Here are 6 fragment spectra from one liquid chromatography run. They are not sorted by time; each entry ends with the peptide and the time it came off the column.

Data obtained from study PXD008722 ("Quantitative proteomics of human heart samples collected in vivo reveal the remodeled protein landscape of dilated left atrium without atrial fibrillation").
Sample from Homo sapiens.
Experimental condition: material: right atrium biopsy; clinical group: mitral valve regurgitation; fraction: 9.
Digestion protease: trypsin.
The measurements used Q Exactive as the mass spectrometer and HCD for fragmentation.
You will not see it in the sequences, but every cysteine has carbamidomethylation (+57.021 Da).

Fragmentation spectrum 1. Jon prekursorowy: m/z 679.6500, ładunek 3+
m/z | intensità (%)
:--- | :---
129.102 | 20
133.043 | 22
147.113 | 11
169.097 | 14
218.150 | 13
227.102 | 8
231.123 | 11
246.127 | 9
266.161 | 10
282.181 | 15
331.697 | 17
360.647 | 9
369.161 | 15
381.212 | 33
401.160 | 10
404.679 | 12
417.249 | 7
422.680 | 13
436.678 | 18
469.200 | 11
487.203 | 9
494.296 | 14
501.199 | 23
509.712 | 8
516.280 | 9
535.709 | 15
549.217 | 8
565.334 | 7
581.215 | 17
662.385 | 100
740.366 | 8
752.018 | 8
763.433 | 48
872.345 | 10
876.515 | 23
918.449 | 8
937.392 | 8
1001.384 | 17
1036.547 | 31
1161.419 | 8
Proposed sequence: KHNNCM[+15.9949]AECLTPAIYAK, probability 99%
Ion assignments: 662.385 -> y6, 763.433 -> y7, 381.212 -> y3, 1036.547 -> y9, 501.199 -> b8^2+, 876.515 -> y8, 133.043 -> imm(C(cam)), 129.102 -> y1-18, 436.678 -> b7^2+, 581.215 -> b9^2+, 1001.384 -> b8, 331.697 -> y6^2+, 282.181 -> internal-PAI, 494.296 -> y4, 169.097 -> internal-PA, 218.150 -> y2, 147.113 -> y1, 266.161 -> b2, 872.345 -> b7, 401.160 -> b6^2+, 516.280 -> internal-PAIYA, 1161.419 -> b9, 937.392 -> b8-64, 565.334 -> y5
Recorded at 23.8 min

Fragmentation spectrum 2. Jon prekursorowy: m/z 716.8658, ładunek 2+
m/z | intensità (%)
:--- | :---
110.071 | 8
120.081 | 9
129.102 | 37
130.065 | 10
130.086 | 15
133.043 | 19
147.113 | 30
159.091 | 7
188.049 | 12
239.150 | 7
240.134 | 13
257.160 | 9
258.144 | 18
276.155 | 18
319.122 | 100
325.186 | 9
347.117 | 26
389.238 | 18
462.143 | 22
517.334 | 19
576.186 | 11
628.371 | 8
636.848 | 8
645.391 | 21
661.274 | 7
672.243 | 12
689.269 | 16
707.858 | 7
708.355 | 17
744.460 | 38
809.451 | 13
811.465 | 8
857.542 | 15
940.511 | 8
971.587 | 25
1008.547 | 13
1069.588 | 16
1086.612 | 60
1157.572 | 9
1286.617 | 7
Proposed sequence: CWDNLVQKLEK, probability 99%
Ion assignments: 319.122 -> a2, 1086.612 -> y9, 744.460 -> y6, 129.102 -> y1-18, 147.113 -> y1, 347.117 -> b2, 971.587 -> y8, 462.143 -> b3, 645.391 -> y5, 133.043 -> a1, 517.334 -> y4, 258.144 -> y2-18, 389.238 -> y3, 276.155 -> y2, 708.355 -> precursor-17^2+, 1069.588 -> y9-17, 689.269 -> b5, 857.542 -> y7, 130.086 -> y1-17, 672.243 -> b5-17, 576.186 -> b4, 1157.572 -> b9, 257.160 -> internal-QK, 628.371 -> y5-17, 636.848 -> y10^2+, 159.091 -> imm(W), 1286.617 -> b10, 707.858 -> precursor-18^2+, 661.274 -> a5
Recorded at 43.4 min

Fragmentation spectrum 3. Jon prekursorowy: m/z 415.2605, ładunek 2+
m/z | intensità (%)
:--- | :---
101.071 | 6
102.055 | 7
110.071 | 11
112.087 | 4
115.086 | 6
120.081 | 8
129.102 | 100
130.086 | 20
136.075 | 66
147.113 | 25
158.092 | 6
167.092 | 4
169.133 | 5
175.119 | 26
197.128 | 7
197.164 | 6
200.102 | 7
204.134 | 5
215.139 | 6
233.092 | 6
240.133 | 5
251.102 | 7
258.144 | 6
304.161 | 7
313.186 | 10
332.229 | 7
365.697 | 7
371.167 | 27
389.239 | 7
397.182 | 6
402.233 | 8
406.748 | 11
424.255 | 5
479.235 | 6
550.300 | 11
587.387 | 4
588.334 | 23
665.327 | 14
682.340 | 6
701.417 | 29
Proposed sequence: KLAQLEK, probability 90% / KLNDLVK, probability 5%
Ion assignments, taking the likeliest candidate: 129.102 -> y1-18, 701.417 -> y6, 147.113 -> y1, 588.334 -> y5, 130.086 -> y1-17, 406.748 -> precursor-17^2+, 313.186 -> internal-LAQ, 102.055 -> imm(E), 389.239 -> y3, 258.144 -> y2-18, 101.071 -> imm(Q), 424.255 -> b4-17
Recorded at 9.1 min

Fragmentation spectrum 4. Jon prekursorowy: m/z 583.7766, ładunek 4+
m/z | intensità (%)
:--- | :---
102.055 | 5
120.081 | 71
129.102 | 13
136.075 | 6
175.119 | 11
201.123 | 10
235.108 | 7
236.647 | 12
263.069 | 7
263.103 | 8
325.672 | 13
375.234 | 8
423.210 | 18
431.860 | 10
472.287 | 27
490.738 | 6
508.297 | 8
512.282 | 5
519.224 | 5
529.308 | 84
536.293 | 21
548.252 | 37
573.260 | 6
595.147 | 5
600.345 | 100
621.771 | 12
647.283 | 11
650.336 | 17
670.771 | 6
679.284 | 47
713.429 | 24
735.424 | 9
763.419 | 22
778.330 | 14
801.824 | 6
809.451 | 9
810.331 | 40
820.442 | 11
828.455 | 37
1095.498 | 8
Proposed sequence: REHINLGCDM[+15.9949]DFDIAGPSIR, probability 99%
Ion assignments: 600.345 -> y6, 529.308 -> y5, 120.081 -> imm(F), 679.284 -> b11^2+, 810.331 -> b13^2+, 548.252 -> b9^2+, 828.455 -> y8, 472.287 -> y4, 713.429 -> y7, 763.419 -> b6, 536.293 -> b4, 423.210 -> b3, 650.336 -> b5, 325.672 -> b5^2+, 236.647 -> y4^2+, 621.771 -> b10^2+, 820.442 -> b7, 175.119 -> y1, 201.123 -> internal-SI, 735.424 -> a6, 508.297 -> a4, 263.103 -> internal-DF, 375.234 -> y3, 1095.498 -> b9, 235.108 -> internal-DF-28, 263.069 -> internal-DM[+15.9949], 670.771 -> b11-17^2+, 490.738 -> b8^2+, 801.824 -> b13-17^2+, 102.055 -> imm(E), 512.282 -> y5-17
Recorded at 42.8 min

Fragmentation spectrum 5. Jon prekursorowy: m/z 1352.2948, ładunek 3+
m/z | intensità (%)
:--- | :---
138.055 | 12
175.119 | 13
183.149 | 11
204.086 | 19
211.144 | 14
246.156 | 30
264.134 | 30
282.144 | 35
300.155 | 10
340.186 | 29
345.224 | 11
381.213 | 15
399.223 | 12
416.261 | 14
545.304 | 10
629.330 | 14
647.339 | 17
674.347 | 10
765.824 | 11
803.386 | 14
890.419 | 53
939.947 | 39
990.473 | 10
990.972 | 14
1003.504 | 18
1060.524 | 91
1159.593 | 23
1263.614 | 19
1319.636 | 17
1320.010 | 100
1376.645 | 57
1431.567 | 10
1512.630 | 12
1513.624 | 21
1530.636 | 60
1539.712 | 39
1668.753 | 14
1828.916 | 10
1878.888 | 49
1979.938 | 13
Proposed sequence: LFGGSSDLM[+15.9949]DYDNVPTTVFTPLEYGCVGLSEEEAVAR, probability 99%
Ion assignments: 1060.524 -> y10, 1530.636 -> b14, 1376.645 -> y13, 890.419 -> y8, 1878.888 -> y17, 1539.712 -> y14, 939.947 -> y17^2+, 282.144 -> internal-PTT-18, 246.156 -> y2, 340.186 -> internal-PLE, 1159.593 -> y11, 1513.624 -> b14-17, 1003.504 -> y9, 1319.636 -> y12, 647.339 -> internal-PTTVFT, 990.972 -> y18^2+ isotope, 416.261 -> y4, 1668.753 -> y15, 803.386 -> y7, 211.144 -> internal-PL, 1979.938 -> y18, 175.119 -> y1, 1512.630 -> b14-18, 399.223 -> internal-VPTT, 345.224 -> y3, 183.149 -> internal-PL-28, 1431.567 -> b13, 300.155 -> internal-PTT, 674.347 -> y6, 545.304 -> y5, 990.473 -> y18^2+
Recorded at 56.9 min

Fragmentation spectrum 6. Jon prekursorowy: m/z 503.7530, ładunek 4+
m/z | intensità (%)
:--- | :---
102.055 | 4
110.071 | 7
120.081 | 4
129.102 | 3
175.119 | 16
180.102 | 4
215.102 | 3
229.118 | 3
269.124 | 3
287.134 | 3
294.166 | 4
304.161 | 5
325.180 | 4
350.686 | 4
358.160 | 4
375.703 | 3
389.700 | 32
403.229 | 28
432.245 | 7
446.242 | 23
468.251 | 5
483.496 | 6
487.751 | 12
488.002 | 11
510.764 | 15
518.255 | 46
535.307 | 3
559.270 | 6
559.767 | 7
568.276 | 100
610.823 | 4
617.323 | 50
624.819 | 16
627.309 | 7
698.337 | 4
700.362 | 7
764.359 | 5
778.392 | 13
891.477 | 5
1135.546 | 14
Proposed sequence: HRLQNEIEDLM[+15.9949]VDVER, probability 99%
Ion assignments: 568.276 -> b9^2+, 617.323 -> y5, 518.255 -> y4, 389.700 -> b6^2+, 403.229 -> y3, 446.242 -> b7^2+, 624.819 -> b10^2+, 175.119 -> y1, 510.764 -> b8^2+, 1135.546 -> b9, 778.392 -> b6, 487.751 -> precursor-64^4+, 488.002 -> precursor-64^4+ isotope, 700.362 -> y6-64, 559.767 -> b9-17^2+, 110.071 -> imm(H), 559.270 -> b9-18^2+, 304.161 -> y2, 764.359 -> y6, 891.477 -> b7, 325.180 -> b5^2+, 102.055 -> imm(E), 294.166 -> b2, 698.337 -> b11^2+, 358.160 -> internal-IED, 535.307 -> b4, 287.134 -> y2-17, 215.102 -> internal-VD, 229.118 -> internal-DL
Recorded at 42.8 min